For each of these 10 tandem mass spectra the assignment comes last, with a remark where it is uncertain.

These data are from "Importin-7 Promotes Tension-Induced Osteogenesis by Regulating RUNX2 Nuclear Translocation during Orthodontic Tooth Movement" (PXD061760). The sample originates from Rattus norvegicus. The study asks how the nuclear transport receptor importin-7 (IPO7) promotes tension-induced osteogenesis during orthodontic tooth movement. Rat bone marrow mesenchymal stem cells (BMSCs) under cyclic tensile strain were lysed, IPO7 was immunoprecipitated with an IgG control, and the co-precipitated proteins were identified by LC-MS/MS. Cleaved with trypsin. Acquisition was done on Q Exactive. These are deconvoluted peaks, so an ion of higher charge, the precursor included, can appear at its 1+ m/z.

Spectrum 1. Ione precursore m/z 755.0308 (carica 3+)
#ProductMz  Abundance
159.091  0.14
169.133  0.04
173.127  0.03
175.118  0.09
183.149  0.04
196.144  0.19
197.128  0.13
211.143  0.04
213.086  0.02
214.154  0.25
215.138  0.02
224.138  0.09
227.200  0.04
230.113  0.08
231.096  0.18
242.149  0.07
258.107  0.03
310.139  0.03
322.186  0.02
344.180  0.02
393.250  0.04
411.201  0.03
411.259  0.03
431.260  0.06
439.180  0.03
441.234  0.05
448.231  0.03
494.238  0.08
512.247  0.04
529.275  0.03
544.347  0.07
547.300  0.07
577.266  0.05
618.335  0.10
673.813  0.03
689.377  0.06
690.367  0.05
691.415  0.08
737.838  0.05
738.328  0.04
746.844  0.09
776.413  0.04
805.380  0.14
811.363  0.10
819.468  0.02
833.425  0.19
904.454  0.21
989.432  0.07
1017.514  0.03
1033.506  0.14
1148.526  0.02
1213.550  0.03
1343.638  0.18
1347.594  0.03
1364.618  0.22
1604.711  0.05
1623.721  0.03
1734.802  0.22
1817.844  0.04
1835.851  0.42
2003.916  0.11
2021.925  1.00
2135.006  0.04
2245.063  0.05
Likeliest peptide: QIWTLEQPPDEAGSAAVC[Carbamidomethyl]LR, carrying a sodium ion in place of a proton (+21.982 Da) at an undetermined site
Assignment confidence: 0.90
Precursor neutral mass: 2262.071 Da
What each peak is:
m/z 159.09: Imm-W
m/z 175.12: y1
m/z 197.13: int TL-H2O
m/z 214.15: a2
m/z 215.14: int TL
m/z 224.14: b2-H2O
m/z 230.11: int SAA
m/z 242.15: b2
m/z 258.11: int EQ
m/z 344.18: int TLE
m/z 411.20: b3-NH3
m/z 448.23: y3
m/z 512.25: b4-NH3
m/z 529.28: b4
m/z 547.30: y4
m/z 618.34: y5
m/z 673.81: y13-H2O++
m/z 689.38: y6
m/z 737.84: y14-H2O++
m/z 738.33: y14-NH3++
m/z 746.84: y14++
m/z 811.36: y15++
m/z 833.43: y8
m/z 1033.51: y10
m/z 1213.55: b10-NH3
m/z 1347.59: y13-NH3
m/z 1364.62: y13
m/z 1734.80: y16
m/z 1817.84: y17-H2O
m/z 1835.85: y17
m/z 2003.92: y18-H2O
m/z 2021.93: y18
m/z 2135.01: y19

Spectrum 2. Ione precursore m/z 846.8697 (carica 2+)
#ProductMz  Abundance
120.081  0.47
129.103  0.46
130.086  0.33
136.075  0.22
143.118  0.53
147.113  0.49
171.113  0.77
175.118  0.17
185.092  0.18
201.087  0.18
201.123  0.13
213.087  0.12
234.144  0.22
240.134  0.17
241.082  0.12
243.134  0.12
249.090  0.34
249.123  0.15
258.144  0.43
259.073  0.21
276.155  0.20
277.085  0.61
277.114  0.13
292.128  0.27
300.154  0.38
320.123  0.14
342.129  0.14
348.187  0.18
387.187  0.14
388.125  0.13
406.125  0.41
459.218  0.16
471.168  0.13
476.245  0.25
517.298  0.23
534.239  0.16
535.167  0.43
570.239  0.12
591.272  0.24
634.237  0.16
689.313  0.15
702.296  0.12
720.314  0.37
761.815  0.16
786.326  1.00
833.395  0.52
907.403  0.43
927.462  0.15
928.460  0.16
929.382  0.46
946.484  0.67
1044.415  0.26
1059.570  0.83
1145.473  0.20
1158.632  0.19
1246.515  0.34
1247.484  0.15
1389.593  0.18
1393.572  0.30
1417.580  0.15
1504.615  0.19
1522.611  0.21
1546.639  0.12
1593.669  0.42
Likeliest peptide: VAEFTTDLMEEEEK with a sodium ion in place of a proton (+21.982 Da); the site is not settled
Assignment confidence: 0.90
Precursor neutral mass: 1691.725 Da
What each peak is:
m/z 120.08: Imm-F
m/z 129.10: y1-H2O
m/z 130.09: y1-NH3
m/z 143.12: a2
m/z 147.11: y1
m/z 171.11: b2
m/z 201.09: int AE
m/z 249.12: int FT
m/z 258.14: y2-H2O
m/z 276.16: y2
m/z 300.15: b3
m/z 387.19: y3-H2O
m/z 534.24: y4
m/z 761.82: y12++
m/z 786.33: b7
m/z 907.40: y7
m/z 1044.42: y8
m/z 1145.47: y9
m/z 1246.52: y10
m/z 1389.59: a12
m/z 1393.57: y11
m/z 1417.58: b12
m/z 1504.62: y12-H2O
m/z 1522.61: y12
m/z 1546.64: b13
m/z 1593.67: y13

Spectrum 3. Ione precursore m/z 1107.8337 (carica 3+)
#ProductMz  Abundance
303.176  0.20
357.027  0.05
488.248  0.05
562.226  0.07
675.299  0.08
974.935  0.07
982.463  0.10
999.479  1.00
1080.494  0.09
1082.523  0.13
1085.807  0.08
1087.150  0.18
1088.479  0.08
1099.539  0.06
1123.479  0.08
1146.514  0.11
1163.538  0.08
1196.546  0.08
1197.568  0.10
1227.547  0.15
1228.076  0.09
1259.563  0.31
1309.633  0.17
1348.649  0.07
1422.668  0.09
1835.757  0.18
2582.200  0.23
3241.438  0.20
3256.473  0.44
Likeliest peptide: ADNNFNKEQQNAFYEILNM[Oxidation]PNLNEEQR with a sodium ion in place of a proton (+21.982 Da) (unlocalised)
Assignment confidence: 0.40
Precursor neutral mass: 3320.479 Da
What each peak is:
m/z 303.18: y2
m/z 488.25: int ILNM[Oxidation]
m/z 562.23: b5
m/z 675.30: y5
m/z 974.94: b16++
m/z 982.46: y8-NH3
m/z 999.48: y8
m/z 1082.52: y9-CH4SO
m/z 1088.48: b18++
m/z 1146.51: y9
m/z 1259.56: y20++
m/z 1835.76: b15
m/z 2582.20: y21-CH4SO

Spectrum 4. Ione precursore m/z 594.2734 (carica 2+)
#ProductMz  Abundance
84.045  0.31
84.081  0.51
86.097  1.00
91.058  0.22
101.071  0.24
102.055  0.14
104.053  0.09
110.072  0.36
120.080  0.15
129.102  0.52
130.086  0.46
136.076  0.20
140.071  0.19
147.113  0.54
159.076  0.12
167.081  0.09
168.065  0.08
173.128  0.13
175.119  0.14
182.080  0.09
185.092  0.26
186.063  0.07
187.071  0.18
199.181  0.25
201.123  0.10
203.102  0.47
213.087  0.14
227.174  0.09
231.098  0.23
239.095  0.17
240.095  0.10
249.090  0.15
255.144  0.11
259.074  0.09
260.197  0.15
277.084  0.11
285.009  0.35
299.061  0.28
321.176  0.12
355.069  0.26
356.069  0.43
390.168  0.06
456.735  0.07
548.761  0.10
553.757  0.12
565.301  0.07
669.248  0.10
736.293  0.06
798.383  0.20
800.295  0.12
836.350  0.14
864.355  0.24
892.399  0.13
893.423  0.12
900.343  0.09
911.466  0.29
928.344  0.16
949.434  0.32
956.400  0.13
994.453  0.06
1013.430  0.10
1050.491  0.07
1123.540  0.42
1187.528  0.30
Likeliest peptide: M[Oxidation]ELQEMQLK with a sodium ion in place of a proton (+21.982 Da) (unlocalised)
Assignment confidence: 0.45
Also possible: M[Oxidation]EIQEMQLK with a sodium ion in place of a proton (+21.982 Da); the site is not settled, 0.45
Mass alone cannot separate the I and L versions.
Precursor neutral mass: 1186.532 Da
What each peak is, assuming the first:
m/z 84.05: Imm-E-H2O
m/z 84.08: Imm-K-NH3
m/z 86.10: Imm-L/I
m/z 101.07: Imm-Q
m/z 102.06: Imm-E
m/z 104.05: Imm-M
m/z 129.10: y1-H2O
m/z 130.09: y1-NH3
m/z 147.11: y1
m/z 213.09: b2-CH4SO
m/z 249.09: a2
m/z 259.07: b2-H2O
m/z 260.20: y2
m/z 277.08: b2
m/z 390.17: b3
m/z 669.25: b5
m/z 736.29: b6-CH4SO
m/z 798.38: y6
m/z 800.30: b6
m/z 864.36: b7-CH4SO
m/z 911.47: y7
m/z 928.34: b7

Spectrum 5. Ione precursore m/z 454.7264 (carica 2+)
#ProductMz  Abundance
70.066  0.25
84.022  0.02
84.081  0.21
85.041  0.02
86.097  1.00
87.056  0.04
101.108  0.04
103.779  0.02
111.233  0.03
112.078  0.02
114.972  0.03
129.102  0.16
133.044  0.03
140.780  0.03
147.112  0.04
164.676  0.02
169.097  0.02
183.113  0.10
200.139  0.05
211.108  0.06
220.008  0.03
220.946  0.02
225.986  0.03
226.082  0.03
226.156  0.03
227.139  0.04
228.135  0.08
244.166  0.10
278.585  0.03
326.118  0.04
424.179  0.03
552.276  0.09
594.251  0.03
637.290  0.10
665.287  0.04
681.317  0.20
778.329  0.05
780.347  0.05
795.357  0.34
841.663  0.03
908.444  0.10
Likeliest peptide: LNESQAPK with a sodium ion in place of a proton (+21.982 Da); the site is not settled
Assignment confidence: 0.90
Precursor neutral mass: 907.438 Da
What each peak is:
m/z 70.07: Imm-P
m/z 84.08: Imm-K-NH3
m/z 86.10: Imm-L/I
m/z 87.06: Imm-N
m/z 101.11: Imm-K
m/z 129.10: y1-H2O
m/z 147.11: y1
m/z 169.10: int AP
m/z 200.14: a2
m/z 211.11: b2-NH3
m/z 226.16: y2-H2O
m/z 227.14: y2-NH3
m/z 228.14: b2
m/z 244.17: y2
m/z 594.25: b5
m/z 637.29: a6
m/z 665.29: b6
m/z 681.32: y6
m/z 778.33: y7-NH3
m/z 795.36: y7
m/z 908.44: p

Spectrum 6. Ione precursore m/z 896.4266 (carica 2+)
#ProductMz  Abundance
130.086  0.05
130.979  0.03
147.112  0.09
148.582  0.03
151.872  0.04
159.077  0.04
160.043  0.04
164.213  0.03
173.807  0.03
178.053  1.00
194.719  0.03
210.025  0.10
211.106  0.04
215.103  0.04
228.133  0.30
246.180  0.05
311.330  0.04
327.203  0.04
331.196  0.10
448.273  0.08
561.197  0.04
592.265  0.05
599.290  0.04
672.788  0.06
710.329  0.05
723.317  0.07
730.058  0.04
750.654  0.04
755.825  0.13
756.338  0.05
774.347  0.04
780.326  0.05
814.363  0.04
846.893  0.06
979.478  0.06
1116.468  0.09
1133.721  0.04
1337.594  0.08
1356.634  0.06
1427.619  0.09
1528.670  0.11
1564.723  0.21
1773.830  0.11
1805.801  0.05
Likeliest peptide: VQVQDNEGHSVETTVK plus a sodium ion in place of a proton (+21.982 Da), site not determined
Assignment confidence: 0.90
Precursor neutral mass: 1790.839 Da
What each peak is:
m/z 130.09: y1-NH3
m/z 147.11: y1
m/z 211.11: b2-NH3
m/z 228.13: b2
m/z 246.18: y2
m/z 327.20: b3
m/z 448.27: y4
m/z 599.29: y5
m/z 672.79: b12++
m/z 723.32: b13++
m/z 774.35: y14-NH3++
m/z 814.36: b15-H2O++
m/z 846.89: y15++
m/z 979.48: y9
m/z 1337.59: y12
m/z 1427.62: b13-H2O
m/z 1528.67: b14-H2O
m/z 1564.72: y14

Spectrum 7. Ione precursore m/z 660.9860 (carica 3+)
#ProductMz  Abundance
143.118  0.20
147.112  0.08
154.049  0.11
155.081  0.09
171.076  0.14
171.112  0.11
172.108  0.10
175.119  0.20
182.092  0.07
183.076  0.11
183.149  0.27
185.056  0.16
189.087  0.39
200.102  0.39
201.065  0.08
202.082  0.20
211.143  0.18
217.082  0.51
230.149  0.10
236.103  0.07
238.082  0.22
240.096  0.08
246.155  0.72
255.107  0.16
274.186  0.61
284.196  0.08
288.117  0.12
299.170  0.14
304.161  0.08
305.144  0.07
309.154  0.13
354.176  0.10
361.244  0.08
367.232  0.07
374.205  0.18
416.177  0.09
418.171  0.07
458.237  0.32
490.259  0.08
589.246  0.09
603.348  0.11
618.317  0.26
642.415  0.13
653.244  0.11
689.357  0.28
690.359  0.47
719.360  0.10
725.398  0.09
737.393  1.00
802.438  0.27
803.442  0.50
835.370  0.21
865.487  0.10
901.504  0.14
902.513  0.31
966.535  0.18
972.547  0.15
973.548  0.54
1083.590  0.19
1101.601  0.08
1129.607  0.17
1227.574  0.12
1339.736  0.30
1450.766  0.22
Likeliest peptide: SEAQQPIYTKPLS[Phospho]PDAR
Assignment confidence: 0.95
Mass error: +0.4 ppm; Share of listed intensity explained: 38%; Cleavages seen: 9 of 16; Precursor neutral mass: 1979.936 Da
What each peak is:
m/z 175.12: y1
m/z 189.09: a2
m/z 217.08: b2
m/z 246.16: y2
m/z 288.12: b3
m/z 354.18: int QQP
m/z 374.21: int PIY
m/z 416.18: b4
m/z 458.24: y4
m/z 603.35: int PIYTK
m/z 719.36: y12++
m/z 737.39: y7-H3PO4
m/z 835.37: y7
m/z 865.49: y8-H3PO4
m/z 966.54: y9-H3PO4
m/z 1129.61: y10-H3PO4
m/z 1227.57: y10
m/z 1339.74: y12-H3PO4

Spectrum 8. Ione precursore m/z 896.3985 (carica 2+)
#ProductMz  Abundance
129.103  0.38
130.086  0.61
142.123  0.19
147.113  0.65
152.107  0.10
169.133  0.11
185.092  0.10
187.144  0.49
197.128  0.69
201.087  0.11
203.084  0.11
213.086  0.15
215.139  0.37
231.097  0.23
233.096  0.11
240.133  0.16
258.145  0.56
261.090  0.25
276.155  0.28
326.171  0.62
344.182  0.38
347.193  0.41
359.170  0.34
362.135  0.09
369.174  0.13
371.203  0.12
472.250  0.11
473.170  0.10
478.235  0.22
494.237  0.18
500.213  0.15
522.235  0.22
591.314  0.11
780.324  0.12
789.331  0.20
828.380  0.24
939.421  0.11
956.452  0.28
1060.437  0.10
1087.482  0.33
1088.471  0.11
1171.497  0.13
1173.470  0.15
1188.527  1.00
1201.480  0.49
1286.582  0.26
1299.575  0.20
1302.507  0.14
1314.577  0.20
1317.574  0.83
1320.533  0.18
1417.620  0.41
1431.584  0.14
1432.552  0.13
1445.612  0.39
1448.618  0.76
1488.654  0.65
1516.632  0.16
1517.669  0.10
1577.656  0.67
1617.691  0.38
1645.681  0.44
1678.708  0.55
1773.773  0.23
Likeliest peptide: none found
Precursor neutral mass: 1790.782 Da

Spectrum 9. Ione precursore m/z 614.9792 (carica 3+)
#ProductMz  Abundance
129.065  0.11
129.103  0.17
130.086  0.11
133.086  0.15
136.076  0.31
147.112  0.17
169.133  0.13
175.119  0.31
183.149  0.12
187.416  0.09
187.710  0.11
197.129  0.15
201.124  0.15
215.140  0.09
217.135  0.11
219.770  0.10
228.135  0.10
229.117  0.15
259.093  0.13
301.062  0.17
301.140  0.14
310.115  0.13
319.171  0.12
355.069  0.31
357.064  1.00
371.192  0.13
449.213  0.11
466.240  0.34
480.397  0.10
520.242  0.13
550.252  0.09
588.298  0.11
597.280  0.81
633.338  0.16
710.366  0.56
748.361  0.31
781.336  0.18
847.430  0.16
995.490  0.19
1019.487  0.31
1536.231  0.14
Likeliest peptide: GDHPIIDVN[Deamidated]GIIMFGSR selected as M+1
Assignment confidence: 0.90
Share of listed intensity explained: 47%; Cleavages seen: 11 of 16; Precursor neutral mass: 1841.916 Da (M+1 peak)
What each peak is:
m/z 175.12: y1
m/z 201.12: int ID-CO
m/z 229.12: int ID
m/z 310.12: b3
m/z 319.17: y3
m/z 449.21: y4-NH3
m/z 466.24: y4
m/z 520.24: b5
m/z 597.28: y5
m/z 633.34: b6
m/z 710.37: y6
m/z 748.36: b7
m/z 847.43: b8
m/z 995.49: y9
m/z 1019.49: b10

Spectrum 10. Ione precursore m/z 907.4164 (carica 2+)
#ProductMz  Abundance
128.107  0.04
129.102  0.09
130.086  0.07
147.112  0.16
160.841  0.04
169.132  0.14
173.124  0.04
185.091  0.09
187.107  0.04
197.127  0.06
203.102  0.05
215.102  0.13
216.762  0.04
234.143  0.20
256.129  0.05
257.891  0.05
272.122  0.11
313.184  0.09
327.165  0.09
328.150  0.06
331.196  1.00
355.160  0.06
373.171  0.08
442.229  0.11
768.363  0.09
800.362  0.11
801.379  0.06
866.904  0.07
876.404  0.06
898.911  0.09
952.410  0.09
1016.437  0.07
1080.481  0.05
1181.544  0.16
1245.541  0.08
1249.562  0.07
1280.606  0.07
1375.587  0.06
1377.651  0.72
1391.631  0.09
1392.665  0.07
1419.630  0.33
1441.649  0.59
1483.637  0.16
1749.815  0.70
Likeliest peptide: VDGTPVTQGM[Oxidation]ETTQPSK and a sodium ion in place of a proton (+21.982 Da), position not fixed by the fragments
Assignment confidence: 0.90
Precursor neutral mass: 1812.818 Da
What each peak is:
m/z 129.10: y1-H2O
m/z 130.09: y1-NH3
m/z 147.11: y1
m/z 169.13: int PV-CO
m/z 185.09: int PS
m/z 187.11: a2
m/z 197.13: int PV
m/z 203.10: int TT
m/z 215.10: b2
m/z 234.14: y2
m/z 256.13: int GTP
m/z 272.12: b3
m/z 313.18: y3-H2O
m/z 327.17: int TQP
m/z 331.20: y3
m/z 355.16: b4-H2O
m/z 373.17: b4
m/z 442.23: y4-NH3
m/z 768.36: y15-CH4SO++
m/z 800.36: y15++
m/z 898.91: p-NH3++
m/z 1016.44: y9
m/z 1080.48: y10-CH4SO
m/z 1245.54: y11
m/z 1280.61: y12-CH4SO
m/z 1377.65: y13-CH4SO
m/z 1419.63: b14-CH4SO
m/z 1441.65: y13
m/z 1483.64: b14